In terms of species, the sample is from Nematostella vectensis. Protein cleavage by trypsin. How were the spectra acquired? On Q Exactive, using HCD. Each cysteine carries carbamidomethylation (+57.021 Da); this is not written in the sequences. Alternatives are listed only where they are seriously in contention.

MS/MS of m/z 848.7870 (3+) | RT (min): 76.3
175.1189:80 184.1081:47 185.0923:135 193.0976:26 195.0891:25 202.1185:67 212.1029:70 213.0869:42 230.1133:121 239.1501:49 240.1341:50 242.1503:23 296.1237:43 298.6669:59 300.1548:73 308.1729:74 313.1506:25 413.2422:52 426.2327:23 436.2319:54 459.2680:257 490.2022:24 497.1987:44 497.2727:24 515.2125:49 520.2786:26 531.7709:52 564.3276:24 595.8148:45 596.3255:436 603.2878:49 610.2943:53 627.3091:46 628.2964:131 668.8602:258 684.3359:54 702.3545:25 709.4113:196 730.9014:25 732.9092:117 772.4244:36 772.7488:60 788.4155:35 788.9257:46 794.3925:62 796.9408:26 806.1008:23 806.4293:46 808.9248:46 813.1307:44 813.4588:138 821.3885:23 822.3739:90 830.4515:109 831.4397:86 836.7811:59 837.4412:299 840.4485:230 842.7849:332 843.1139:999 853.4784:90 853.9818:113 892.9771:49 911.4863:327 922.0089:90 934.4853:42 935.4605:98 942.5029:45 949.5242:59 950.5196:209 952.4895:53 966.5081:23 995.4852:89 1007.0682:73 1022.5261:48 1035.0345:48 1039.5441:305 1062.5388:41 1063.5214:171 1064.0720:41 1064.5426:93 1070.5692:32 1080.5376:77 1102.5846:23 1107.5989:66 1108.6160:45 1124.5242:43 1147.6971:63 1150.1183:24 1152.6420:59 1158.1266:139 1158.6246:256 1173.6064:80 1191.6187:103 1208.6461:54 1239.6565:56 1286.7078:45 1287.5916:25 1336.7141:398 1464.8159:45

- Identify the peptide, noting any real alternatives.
  QTTSNLGHLQKPSIQAMIHGLNR, 99%

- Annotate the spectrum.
  y1 175.12, int(PS) 185.09, int(GH) 195.09, a2 202.12, b2-H2O 212.10, b2-NH3 213.09, b2 230.11, int(LQ) 242.15, y5^2 298.67, int(LGH) 308.17, b3-H2O 313.15, int(PSIQ) 426.23, int(GHLQ) 436.23, y4 459.27, int(PSIQA) 497.27, b5-NH3 515.21, y9^2 520.28, b10-H2O^2 531.77, b11-H2O^2 595.81, y5 596.33, b6-H2O 627.31, b6-NH3 628.30, y12^2 668.86, b7-H2O 684.34, y6 709.41, y13^2 732.91, y14-NH3^2 788.42, y14^2 796.94, y22^3 806.10, y22^3 iso1 806.43, b15-NH3^2 808.92, b8-H2O 821.39, b8-NH3 822.37, y7 840.45, p-H2O^3 842.78, p-NH3^3 843.11, y15^2 853.48, y15^2 iso1 853.98, y8 911.49, y16^2 922.01, b9-H2O 934.49, b9-NH3 935.46, y17^2 950.52, b9 952.49, b18-NH3^2 966.51, y18^2 1007.07, y9-NH3 1022.53, b19-NH3^2 1035.03, y9 1039.54, b10-H2O 1062.54, b10-NH3 1063.52, y19^2 1064.07, b10 1080.54, y20^2 1107.60, y10 1152.64, y21^2 1158.13, y21^2 iso1 1158.62, b11-NH3 1191.62, b11 1208.65, y11 1239.66, y12 1336.71, y13 1464.82